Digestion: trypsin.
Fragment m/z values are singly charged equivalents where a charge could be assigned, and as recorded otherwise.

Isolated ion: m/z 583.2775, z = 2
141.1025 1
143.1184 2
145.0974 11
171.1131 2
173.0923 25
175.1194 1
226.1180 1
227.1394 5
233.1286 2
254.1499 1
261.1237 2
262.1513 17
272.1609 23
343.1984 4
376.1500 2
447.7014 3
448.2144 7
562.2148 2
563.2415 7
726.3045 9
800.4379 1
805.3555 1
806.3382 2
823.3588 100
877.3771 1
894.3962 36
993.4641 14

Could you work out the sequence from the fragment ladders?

The 2+ precursor ion, m/z 583.2775, has neutral mass 1164.540 Da.

Stepping through the y ions from the C-terminus, beginning from water plus a proton (19.018):
y1 175.1194: +156.1016 = R
y2 262.1513: +87.0319 = S
y? 448.2144: +186.0631 = a gap that could be W, or A + D, or E + G
y? 563.2415: +115.0271 = D
y? 726.3045: +163.0630 = Y
y? 823.3588: +97.0543 = P
y? 894.3962: +71.0374 = A
y? 993.4641: +99.0679 = V
Beyond the last y ion, up to the whole peptide (MH+): 172.08 = a gap that could be A + T

Starting from a proton (1.007), the b series reads from the N-terminus:
b2 173.0923: +172.0850 = a gap that could be A + T
b3 272.1609: +99.0686 = V
b4 343.1984: +71.0375 = A

These singly charged ions give only part of the sequence: <172.0850>VAPYD<186.0631>SR.

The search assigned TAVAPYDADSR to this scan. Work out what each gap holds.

Gap 172.0850 -> TA (172.085)
Gap 186.0631 -> AD (186.064)
The peptide's calculated mass is 1164.541 Da.

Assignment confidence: 0.99
Ions assigned:
y1	175.12
y2	262.15
y4	448.21
y5	563.24
y6	726.30
y7	823.36
y8	894.40
y8^2	447.70
y9	993.46
b2	173.09
b3	272.16
b4	343.20
y7-H2O	805.36
y7-NH3	806.34
y8-NH3	877.38
b3-H2O	254.15
a2	145.10
internal AV-CO	143.12
internal AV	171.11
internal PY-CO	233.13
internal PY	261.12
internal PYD	376.15
internal PYDAD	562.21